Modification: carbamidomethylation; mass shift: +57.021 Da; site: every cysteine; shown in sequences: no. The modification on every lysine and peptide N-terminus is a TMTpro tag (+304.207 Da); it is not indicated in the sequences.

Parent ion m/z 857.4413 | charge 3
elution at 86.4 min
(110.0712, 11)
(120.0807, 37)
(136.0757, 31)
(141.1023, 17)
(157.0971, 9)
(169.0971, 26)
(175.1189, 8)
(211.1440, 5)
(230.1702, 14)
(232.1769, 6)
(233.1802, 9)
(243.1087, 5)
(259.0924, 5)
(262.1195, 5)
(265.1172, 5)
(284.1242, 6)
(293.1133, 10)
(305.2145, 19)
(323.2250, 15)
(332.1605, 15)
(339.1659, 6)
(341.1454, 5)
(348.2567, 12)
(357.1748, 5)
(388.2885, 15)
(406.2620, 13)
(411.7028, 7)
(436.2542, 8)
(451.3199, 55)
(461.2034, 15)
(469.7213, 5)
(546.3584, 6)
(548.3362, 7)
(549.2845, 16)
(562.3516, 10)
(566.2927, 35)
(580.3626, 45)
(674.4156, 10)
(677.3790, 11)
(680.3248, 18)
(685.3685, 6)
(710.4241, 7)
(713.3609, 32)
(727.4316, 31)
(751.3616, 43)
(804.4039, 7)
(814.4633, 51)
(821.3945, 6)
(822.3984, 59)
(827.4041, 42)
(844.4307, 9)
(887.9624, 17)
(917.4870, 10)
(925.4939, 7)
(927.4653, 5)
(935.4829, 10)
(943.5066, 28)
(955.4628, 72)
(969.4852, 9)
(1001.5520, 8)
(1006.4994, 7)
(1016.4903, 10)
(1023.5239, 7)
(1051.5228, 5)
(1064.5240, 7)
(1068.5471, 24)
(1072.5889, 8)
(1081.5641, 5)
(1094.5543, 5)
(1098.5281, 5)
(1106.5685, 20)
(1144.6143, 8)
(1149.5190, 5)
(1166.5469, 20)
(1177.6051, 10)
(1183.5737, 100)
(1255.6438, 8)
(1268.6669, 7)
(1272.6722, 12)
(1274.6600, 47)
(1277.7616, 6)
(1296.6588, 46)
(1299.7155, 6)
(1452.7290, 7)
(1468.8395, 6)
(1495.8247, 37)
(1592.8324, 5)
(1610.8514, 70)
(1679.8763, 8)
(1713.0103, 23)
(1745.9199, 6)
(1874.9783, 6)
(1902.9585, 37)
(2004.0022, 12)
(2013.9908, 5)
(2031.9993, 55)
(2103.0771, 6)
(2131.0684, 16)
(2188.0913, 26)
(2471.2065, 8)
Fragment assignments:
ion	m/z
y1	451.3199
y2	580.3626
y3	727.4316
y4	814.4633
y5	943.5066
y6	1106.5685
y7	1177.6051
y8	1274.6600
b1	406.2620
b2	566.2927
b3	713.3609
b4	827.4041
b5	955.4628
b6	1068.5471
b7	1183.5737
b8	1296.6588
y2-H2O	562.3516
y5-H2O	925.4939
b6-NH3	1051.5228
b7-NH3	1166.5469
a3	685.3685
a5	927.4653
a8	1268.6669
internal PA-CO	141.1023
internal PA	169.0971
internal LP	211.1440
internal NQ	243.1087
internal FN	262.1195
internal YE-CO	265.1172
internal YE	293.1133
internal PAY	332.1605
internal QLD	357.1748
internal PAYE	461.2034
immonium F	120.0807
immonium Y	136.0757
cleaved tag	305.2145
Best match: TCFNQLDLPAYESFEK (prob. 99%)
Precursor mass error: +0.0 ppm | Share of listed intensity explained: 52% | Bond coverage: 15 of 15 | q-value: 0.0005 | Specificity: one end was not made by the enzyme | Order not shown by the fragments: none

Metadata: The sample material stems from Rattus norvegicus. Experimental condition: material: hippocampus; time: aged (70 weeks old at start); tmt mix: ethanol gavage and water gavage rats; fraction: 1. The digesting enzyme was trypsin. Spectra were acquired on Q Exactive HF.